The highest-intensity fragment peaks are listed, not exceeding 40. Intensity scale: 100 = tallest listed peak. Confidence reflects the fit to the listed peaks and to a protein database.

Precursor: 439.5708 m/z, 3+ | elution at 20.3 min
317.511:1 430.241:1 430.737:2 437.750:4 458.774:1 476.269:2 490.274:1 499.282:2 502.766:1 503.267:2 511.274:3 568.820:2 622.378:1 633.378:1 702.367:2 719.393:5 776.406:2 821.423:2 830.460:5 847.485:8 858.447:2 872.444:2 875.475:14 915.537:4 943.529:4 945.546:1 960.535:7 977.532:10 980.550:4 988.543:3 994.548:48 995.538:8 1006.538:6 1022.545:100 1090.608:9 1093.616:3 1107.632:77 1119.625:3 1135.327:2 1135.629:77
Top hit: YRRKDGVFLY
How sure: almost certain
Modified residues: none; Calculated mass: 1315.7037 Da; Share of listed intensity explained: 82%; Backbone bonds with an ion: 7 of 9; From protein: Large ribosomal subunit protein uL14 (RPL23, P62829); Position in protein: 88-97; Precursor neutral mass: 1315.691 Da
Peak identities:
499.282,y8 2+
476.269,b3
719.393,b5
776.406,b6
875.475,b7
1022.545,b8
1135.629,b9
490.274,y8-H2O 2+
568.820,y9-NH3 2+
702.367,b5-NH3
858.447,b7-NH3
502.766,b8-H2O 2+
503.267,b8-NH3 2+
847.485,a7
994.548,a8
1107.632,a9
995.538,a8 M+1

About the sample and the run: The biological material was derived from Homo sapiens. Sample conditions: material: pleural effusion cells; clinical group: epithelioid malignant pleural mesothelioma; extract: HLA class I peptides (W6/32 immunoprecipitation). Data were acquired on peptides that had not been treated with a protease. The measurements were made on Bruker Daltonics timsTOF series.